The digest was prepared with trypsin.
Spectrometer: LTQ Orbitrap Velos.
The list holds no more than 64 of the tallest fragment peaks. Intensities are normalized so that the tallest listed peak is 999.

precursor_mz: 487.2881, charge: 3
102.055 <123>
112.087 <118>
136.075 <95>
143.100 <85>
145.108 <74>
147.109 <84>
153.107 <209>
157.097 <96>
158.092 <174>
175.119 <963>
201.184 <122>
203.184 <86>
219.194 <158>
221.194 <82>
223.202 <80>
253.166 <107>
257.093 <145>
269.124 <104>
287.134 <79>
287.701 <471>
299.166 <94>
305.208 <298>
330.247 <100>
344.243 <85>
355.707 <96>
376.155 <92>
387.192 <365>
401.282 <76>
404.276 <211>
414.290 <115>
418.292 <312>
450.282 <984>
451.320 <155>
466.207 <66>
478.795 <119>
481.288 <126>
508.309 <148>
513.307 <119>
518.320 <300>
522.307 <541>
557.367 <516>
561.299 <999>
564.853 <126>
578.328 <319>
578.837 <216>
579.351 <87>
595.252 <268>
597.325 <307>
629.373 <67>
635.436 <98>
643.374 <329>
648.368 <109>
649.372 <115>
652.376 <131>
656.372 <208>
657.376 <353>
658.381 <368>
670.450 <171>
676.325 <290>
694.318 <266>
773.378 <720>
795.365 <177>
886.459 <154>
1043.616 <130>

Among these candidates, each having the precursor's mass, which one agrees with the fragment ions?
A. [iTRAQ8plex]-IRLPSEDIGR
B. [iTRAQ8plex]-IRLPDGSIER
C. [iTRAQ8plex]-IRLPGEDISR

Candidate B. The counts of b and y ions that match are 9 for A, 14 for B and 9 for C.

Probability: 0.99
Interpreted peaks: 102.055 [imm. E], 112.087 [imm. R-NH3], 158.092 [y1-NH3], 175.119 [y1], 287.134 [y2-NH3], 287.701 [b2^2], 344.243 [b3^2], 387.192 [y7^2], 418.292 [b1], 450.282 [b5^2], 478.795 [b6^2], 481.288 [precursor-H2O^3], 513.307 [b7-H2O^2], 522.307 [b7^2], 557.367 [b2-NH3], 561.299 [y5], 643.374 [b9^2], 670.450 [b3-NH3], 676.325 [y6], 773.378 [y7], 886.459 [y8], 1043.616 [b7]